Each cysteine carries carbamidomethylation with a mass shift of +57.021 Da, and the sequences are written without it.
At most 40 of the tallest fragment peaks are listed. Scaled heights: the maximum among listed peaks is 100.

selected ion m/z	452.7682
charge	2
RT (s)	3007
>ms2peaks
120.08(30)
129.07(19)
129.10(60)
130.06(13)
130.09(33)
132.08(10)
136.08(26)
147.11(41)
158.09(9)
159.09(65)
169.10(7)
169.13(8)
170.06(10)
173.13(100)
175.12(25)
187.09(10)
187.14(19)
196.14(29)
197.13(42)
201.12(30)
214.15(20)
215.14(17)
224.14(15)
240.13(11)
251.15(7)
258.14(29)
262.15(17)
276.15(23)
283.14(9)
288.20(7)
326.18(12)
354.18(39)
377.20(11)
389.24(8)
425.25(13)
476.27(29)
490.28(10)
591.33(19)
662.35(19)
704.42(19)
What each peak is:
y1 +K: 147.11
y2 +E: 276.15
y3 +T: 377.20
y5 +TL: 591.33
y6 +L: 704.42
b2 +SL: 201.12
y1-H2O: 129.10
y1-NH3: 130.09
y2-H2O: 258.14
a2: 173.13
First choice: SLLTLTEK
Estimated probability: 99%
Next best: none found
Mods: none
Theoretical neutral mass: 903.5277 Da
Precursor mass error: -6.5 ppm
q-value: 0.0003
Protein: IQ motif containing GTPase activating protein 3 (Iqgap3, F8VQ29)
Neutral mass: 903.522 Da

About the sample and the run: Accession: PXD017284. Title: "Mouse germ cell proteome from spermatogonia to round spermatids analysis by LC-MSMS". Derived from Mus musculus. enzyme=trypsin. Spectra from Q Exactive HF, fragmentation method HCD.